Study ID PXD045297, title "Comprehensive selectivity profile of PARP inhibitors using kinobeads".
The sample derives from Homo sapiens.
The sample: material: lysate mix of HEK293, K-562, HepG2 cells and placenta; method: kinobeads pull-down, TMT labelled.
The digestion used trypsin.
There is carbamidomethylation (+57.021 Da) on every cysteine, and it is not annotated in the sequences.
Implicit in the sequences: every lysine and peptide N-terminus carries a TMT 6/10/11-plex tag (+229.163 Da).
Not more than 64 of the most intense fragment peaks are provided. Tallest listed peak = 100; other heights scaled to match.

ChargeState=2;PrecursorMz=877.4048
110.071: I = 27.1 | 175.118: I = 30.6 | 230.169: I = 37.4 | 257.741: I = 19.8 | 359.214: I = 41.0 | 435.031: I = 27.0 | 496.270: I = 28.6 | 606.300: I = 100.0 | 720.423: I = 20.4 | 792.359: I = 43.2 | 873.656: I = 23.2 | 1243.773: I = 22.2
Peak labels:
110.071 → immonium H
175.118 → y1
230.169 → tag ion
359.214 → b1
496.270 → b2
606.300 → y5
792.359 → y7
Call: EHYTSDADGLCTR
Est. probability: 0.90
Close rivals: none
Mods: only the fixed ones
Molecular formula: C69[13C]4H113N20[15N]O27S
Precursor mass error: +0.6 ppm
Share of listed intensity explained: 73%
Bonds covered: 5 of 12
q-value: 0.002
Source protein: Tyrosine-protein kinase CSK (CSK, P41240)
Residues: 154-166
Specificity: one end was not made by the enzyme
Order taken from the database: Y3-D6, A7-D8, G9-T12